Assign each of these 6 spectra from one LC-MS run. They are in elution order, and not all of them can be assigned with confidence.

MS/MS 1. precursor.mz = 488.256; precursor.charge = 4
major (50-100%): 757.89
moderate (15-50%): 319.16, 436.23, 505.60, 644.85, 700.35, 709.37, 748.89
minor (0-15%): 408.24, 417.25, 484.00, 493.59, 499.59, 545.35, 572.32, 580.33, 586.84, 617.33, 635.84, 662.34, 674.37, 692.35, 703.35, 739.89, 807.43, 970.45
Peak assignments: nothing assigned
Candidate: none found

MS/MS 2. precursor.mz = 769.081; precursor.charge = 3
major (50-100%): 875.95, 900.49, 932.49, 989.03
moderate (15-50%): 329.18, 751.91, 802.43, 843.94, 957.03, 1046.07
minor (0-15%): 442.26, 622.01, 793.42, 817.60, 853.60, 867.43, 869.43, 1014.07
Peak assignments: 751.91 -> y14++, 802.43 -> y15++ +T, 875.95 -> y16++ +M[Oxidation], 932.49 -> y17++ +I, 989.03 -> y18++ +L, 329.18 -> b3 +NTL, 442.26 -> b4 +L, 793.42 -> y15-H2O++, 867.43 -> y16-NH3++, 900.49 -> y17-CH4SO++, 957.03 -> y18-CH4SO++
Candidate: NTLLIM[Oxidation]TSNVGSSVIEK[Carbamidomethyl]GGRR
Probability correct: 25%
Runners-up: NTLLIM[Oxidation]TSNVGSSVIE[Carbamidomethyl]KGGRR, probability 10%

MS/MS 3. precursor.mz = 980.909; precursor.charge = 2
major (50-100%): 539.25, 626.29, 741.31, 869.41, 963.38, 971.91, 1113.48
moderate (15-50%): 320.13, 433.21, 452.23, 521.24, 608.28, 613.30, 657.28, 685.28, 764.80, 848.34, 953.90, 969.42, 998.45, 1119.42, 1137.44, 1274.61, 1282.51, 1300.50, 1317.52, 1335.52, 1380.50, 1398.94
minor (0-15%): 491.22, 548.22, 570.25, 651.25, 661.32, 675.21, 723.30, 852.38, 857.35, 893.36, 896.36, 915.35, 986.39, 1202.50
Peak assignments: 452.23 -> y3 +YNR, 539.25 -> y4 +S, 626.29 -> y5 +S, 741.31 -> y6 +D, 869.41 -> y7 +K, 998.45 -> y8 +E, 1137.44 -> y9 +D[Cation:Al], 1300.50 -> y10 +Y, 764.80 -> y12++ +LD, 433.21 -> b4, 661.32 -> b6 +LD, 963.38 -> b8 +YD[Cation:Al], 1335.52 -> b11 +EKD, 521.24 -> y4-H2O, 608.28 -> y5-H2O, 723.30 -> y6-H2O, 852.38 -> y7-NH3, 491.22 -> y8-NH3++, 1119.42 -> y9-H2O, 1282.51 -> y10-H2O, 915.35 -> y15-H2O++, 1202.50 -> b10-H2O, 1317.52 -> b11-H2O, 971.91 -> precursor-H2O++
Candidate: IGFDLDYDEKDSSYNR and an aluminium ion in place of three protons (+23.958 Da), position not fixed by the fragments
Probability correct: 90%

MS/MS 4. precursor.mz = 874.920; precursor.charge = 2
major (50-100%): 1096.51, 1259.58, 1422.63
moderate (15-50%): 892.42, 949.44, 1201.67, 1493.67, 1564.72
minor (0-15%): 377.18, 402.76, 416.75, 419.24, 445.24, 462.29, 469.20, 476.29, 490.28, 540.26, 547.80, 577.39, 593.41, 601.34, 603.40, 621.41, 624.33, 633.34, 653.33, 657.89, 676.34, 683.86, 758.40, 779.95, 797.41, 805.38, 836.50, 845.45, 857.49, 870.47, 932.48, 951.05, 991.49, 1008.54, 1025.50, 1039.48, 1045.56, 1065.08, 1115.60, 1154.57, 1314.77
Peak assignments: 419.24 -> y3 +MIR, 490.28 -> y4 +A, 676.34 -> y5 +E[Carbamidomethyl], 805.38 -> y6 +E, 892.42 -> y7 +S, 949.44 -> y8 +G, 1096.51 -> y9 +F, 1422.63 -> y11 +YY, 1493.67 -> y12 +A, 1564.72 -> y13 +A, 653.33 -> b6, 1259.58 -> b11, 469.20 -> internal AAYY
Candidate: ALAAYYFGSEE[Carbamidomethyl]AMIR
Probability correct: 70%

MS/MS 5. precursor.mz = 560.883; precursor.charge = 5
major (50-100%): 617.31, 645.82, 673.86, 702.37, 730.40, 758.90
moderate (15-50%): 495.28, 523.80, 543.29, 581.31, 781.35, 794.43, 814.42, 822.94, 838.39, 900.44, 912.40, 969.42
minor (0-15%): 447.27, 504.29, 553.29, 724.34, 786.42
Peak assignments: 504.29 -> y4, 495.28 -> y8++, 523.80 -> y9++ +G, 581.31 -> y10++ +D, 645.82 -> y11++ +E, 702.37 -> y12++ +L, 758.90 -> y13++ +I, 822.94 -> y14++ +Q, 781.35 -> b7, 912.40 -> b8 +M, 814.42 -> y14-NH3++
Candidate: AHPDVFNMMLQILEDGRLTDSK[Carbamidomethyl]GR
Probability correct: 25%
Runners-up: AHPDVFNMMLQILED[Carbamidomethyl]GRLTDSKGR, probability 5%

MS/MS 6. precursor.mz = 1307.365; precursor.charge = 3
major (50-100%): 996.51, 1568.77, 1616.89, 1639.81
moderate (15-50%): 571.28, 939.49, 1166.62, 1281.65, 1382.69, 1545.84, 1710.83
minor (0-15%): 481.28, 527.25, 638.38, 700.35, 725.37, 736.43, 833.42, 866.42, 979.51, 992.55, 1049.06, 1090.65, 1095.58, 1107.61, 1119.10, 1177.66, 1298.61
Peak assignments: 571.28 -> y5, 939.49 -> y9, 996.51 -> y10 +G, 1095.58 -> y11 +V, 1166.62 -> y12 +A, 1281.65 -> y13 +D, 1382.69 -> y14 +T, 1568.77 -> y15 +W, 1639.81 -> y16 +A, 1710.83 -> y17 +A, 527.25 -> b6, 866.42 -> b9 +PEI, 979.51 -> b10 +L, 1107.61 -> b11 +K, 1545.84 -> b15, 1616.89 -> b16 +A, 992.55 -> b20++, 1049.06 -> b21++ +I, 481.28 -> internal PGVNI
Candidate: GPN[Deamidated]GLSPEILKPDLIAPGVNILAAWTDAVGPTGLPSDPR
Probability correct: 80%

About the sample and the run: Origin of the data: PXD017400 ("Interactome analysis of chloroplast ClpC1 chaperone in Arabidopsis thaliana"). Origin (species): Arabidopsis thaliana. In vivo substrate trapping of the chloroplast chaperone CLPC1 in Arabidopsis thaliana. Rosette leaf extracts from plants expressing STREPII-tagged CLPC1 wild type or a Walker B trap mutant were affinity purified and analysed by gel-slice LC-MS/MS to find enriched interactors. Sample details: material: rosette leaf, StrepTactin affinity eluate. enzyme=trypsin. MS/MS acquired on Q Exactive.